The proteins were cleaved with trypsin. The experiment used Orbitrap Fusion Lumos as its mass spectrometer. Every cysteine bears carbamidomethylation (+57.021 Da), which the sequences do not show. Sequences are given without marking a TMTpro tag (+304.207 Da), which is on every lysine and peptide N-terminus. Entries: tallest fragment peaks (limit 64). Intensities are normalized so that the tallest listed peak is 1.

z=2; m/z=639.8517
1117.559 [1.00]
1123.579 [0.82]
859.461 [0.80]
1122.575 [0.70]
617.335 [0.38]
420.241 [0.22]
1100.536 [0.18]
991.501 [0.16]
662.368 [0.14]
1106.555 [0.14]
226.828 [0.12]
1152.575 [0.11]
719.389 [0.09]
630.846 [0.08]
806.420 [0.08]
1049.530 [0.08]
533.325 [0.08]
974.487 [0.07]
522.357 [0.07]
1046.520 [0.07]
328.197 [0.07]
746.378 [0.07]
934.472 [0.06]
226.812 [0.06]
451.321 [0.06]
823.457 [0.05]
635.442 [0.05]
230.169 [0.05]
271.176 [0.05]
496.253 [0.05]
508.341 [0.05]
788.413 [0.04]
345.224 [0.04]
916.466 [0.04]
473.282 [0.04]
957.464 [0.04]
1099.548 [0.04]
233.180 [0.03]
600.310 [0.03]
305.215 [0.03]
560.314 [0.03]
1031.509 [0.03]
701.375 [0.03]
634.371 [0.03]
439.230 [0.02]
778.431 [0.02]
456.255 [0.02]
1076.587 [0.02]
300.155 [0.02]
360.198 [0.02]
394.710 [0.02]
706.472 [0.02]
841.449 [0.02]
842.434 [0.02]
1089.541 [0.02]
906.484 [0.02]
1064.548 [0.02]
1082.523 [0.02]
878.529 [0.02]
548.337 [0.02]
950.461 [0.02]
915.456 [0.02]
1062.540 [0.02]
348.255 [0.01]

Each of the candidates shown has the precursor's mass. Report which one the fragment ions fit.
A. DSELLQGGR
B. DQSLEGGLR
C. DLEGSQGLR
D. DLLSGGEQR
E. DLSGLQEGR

Final answer: C, DLEGSQGLR. Matched b and y ions stand at 2 for A, 5 for B, 13 for C, 4 for D and 4 for E.

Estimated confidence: secure, 99%
Peak identities:
- 271.18: y2-NH3
- 300.16: int LEG
- 305.22: cleaved tag
- 328.20: y3-NH3
- 345.22: y3
- 420.24: b1
- 456.26: y4-NH3
- 473.28: y4
- 533.33: b2
- 560.31: y5
- 600.31: y6-NH3
- 617.34: y6
- 630.85: precursor-H2O++
- 634.37: a3
- 662.37: b3
- 701.38: b4-H2O
- 719.39: b4
- 746.38: y7
- 778.43: a5
- 788.41: b5-H2O
- 806.42: b5
- 841.45: y8-H2O
- 842.43: y8-NH3
- 859.46: y8
- 906.48: a6
- 916.47: b6-H2O
- 934.47: b6
- 991.50: b7